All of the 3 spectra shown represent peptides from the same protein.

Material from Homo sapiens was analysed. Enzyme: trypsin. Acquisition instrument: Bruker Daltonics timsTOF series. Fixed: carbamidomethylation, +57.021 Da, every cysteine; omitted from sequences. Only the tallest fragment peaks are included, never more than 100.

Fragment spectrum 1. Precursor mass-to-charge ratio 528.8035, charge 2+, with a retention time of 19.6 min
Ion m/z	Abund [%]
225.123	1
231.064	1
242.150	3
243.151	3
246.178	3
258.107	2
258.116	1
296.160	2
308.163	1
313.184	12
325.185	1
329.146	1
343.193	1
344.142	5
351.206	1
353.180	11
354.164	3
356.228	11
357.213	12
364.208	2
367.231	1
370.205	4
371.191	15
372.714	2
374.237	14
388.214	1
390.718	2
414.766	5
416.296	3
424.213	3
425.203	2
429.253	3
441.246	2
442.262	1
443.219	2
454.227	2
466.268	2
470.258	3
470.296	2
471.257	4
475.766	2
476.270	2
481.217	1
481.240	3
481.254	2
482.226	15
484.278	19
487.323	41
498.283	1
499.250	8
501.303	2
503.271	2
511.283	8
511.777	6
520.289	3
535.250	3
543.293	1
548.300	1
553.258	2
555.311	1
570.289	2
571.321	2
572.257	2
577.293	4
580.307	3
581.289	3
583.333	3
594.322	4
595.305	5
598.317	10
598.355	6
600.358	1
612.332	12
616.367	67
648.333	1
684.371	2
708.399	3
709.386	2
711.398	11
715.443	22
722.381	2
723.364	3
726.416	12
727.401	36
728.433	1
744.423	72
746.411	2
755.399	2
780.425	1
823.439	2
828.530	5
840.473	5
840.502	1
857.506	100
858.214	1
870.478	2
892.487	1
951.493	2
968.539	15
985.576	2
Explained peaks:
| m/z | ion |
|---|---|
| 857.506 | y7 |
| 744.423 | y6 |
| 616.367 | y5 |
| 487.323 | y4 |
| 727.401 | y6-NH3 |
| 484.278 | y8-H2O++ |
| 371.191 | int(LQE) |
| 968.539 | y8-NH3 |
| 374.237 | y3 |
| 313.184 | b3 |
| 357.213 | y3-NH3 |
| 726.416 | y6-H2O |
| 356.228 | y3-H2O |
| 353.180 | int(LQE-H2O) |
| 499.250 | int(QLQE) |
| 598.355 | y5-H2O |
| 840.473 | y7-NH3 |
| 370.205 | int(QLQ) |
| 470.258 | int(ELQV) |
| 429.253 | y7++ |
| 424.213 | b4-NH3 |
| 242.150 | int(QL) |
| 246.178 | y2 |
| 520.289 | prec-NH3++ |
| 470.296 | y4-NH3 |
| 441.246 | b4 |
| 570.289 | b5 |
| 364.208 | y6-NH3++ |
| 296.160 | b3-NH3 |
| 553.258 | b5-NH3 |
| 985.576 | y8 |
| 258.107 | int(QE) |
| 372.714 | y6++ |
| 892.487 | b8-H2O |
Suggested sequence: AQLQELQVK, probability 0.99

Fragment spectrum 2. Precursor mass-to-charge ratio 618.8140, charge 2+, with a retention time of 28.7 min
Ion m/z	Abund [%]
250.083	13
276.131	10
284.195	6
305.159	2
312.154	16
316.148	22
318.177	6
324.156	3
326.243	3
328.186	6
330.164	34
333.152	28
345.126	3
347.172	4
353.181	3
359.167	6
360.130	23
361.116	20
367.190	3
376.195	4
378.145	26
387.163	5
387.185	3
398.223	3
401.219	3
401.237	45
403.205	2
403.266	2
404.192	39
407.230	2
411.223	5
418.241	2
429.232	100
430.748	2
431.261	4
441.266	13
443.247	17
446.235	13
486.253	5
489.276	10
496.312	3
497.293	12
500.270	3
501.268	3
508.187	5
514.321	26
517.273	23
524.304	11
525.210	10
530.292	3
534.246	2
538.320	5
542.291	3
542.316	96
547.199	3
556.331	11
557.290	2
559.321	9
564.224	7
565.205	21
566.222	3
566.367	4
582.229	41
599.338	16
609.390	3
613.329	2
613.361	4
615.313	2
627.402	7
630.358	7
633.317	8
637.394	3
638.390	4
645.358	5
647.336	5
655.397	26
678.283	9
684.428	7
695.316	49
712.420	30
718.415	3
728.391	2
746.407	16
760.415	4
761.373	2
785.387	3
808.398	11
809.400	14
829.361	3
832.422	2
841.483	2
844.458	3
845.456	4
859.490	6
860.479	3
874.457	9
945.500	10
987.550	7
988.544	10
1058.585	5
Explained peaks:
| m/z | ion |
|---|---|
| 429.232 | b4 |
| 542.316 | b5 |
| 695.316 | y6 |
| 401.237 | a4 |
| 582.229 | y5 |
| 404.192 | int(GFQA) |
| 330.164 | b3 |
| 712.420 | b7 |
| 333.152 | int(GFQ) |
| 655.397 | b6 |
| 378.145 | y3 |
| 514.321 | a5 |
| 360.130 | y3-H2O |
| 316.148 | int(TDV) |
| 565.205 | y5-NH3 |
| 361.116 | y3-NH3 |
| 312.154 | b3-H2O |
| 446.235 | int(IGFQ) |
| 250.083 | y2 |
| 441.266 | int(DVII) |
| 524.304 | b5-H2O |
| 808.398 | y7 |
| 525.210 | y4 |
| 276.131 | int(FQ) |
| 678.283 | y6-NH3 |
| 684.428 | a7 |
| 627.402 | a6 |
| 987.550 | b9 |
| 328.186 | int(DVI) |
| 284.195 | int(IIG) |
| 859.490 | b8 |
| 318.177 | int(IGF) |
| 1058.585 | b10 |
| 411.223 | b4-H2O |
| 508.187 | y4-NH3 |
| 347.172 | int(FQA) |
| 431.261 | int(IIGF) |
| 326.243 | int(VII) |
| 637.394 | b6-H2O |
| 841.483 | b8-H2O |
Suggested sequence: ITDVIIGFQAC, probability 0.99

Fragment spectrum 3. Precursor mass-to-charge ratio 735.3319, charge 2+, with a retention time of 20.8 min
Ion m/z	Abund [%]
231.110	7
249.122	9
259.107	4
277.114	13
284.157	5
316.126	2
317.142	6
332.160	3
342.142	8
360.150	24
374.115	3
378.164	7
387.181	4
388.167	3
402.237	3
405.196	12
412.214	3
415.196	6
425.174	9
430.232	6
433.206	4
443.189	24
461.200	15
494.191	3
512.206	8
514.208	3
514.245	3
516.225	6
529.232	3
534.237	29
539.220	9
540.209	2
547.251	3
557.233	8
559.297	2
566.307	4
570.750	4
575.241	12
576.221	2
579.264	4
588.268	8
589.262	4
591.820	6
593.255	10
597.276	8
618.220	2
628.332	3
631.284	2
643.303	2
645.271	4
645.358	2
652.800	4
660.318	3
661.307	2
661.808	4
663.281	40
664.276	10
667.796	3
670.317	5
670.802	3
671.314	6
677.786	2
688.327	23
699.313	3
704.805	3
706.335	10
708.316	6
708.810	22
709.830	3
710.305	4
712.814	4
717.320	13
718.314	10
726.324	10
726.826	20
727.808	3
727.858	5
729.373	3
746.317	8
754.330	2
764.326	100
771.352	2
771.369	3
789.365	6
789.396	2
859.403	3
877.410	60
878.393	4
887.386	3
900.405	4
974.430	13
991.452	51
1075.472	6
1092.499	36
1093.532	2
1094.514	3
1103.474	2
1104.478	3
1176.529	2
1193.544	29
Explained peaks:
| m/z | ion |
|---|---|
| 764.326 | y6 |
| 877.410 | y7 |
| 991.452 | y8 |
| 663.281 | y5 |
| 1092.499 | y9 |
| 534.237 | y4 |
| 1193.544 | y10 |
| 360.150 | b3-H2O |
| 688.327 | b6-H2O |
| 461.200 | b4-H2O |
| 974.430 | y8-NH3 |
| 277.114 | b2 |
| 405.196 | y3 |
| 575.241 | b5-H2O |
| 706.335 | b6 |
| 726.324 | prec-H2O++ |
| 593.255 | b5 |
| 249.122 | a2 |
| 597.276 | y10++ |
| 588.268 | y10-H2O++ |
| 746.317 | y6-H2O |
| 378.164 | b3 |
| 516.225 | y4-H2O |
| 1075.472 | y9-NH3 |
| 317.142 | int(TTN) |
| 661.808 | y11-H2O++ |
| 645.271 | y5-H2O |
| 259.107 | b2-H2O |
| 387.181 | y3-H2O |
| 859.403 | y7-H2O |
| 388.167 | y3-NH3 |
| 576.221 | b5-NH3 |
| 1176.529 | y10-NH3 |
Suggested sequence: EFTTNLTEEEEK, probability 0.99

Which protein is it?
Myosin-9 (MYH9, P35579).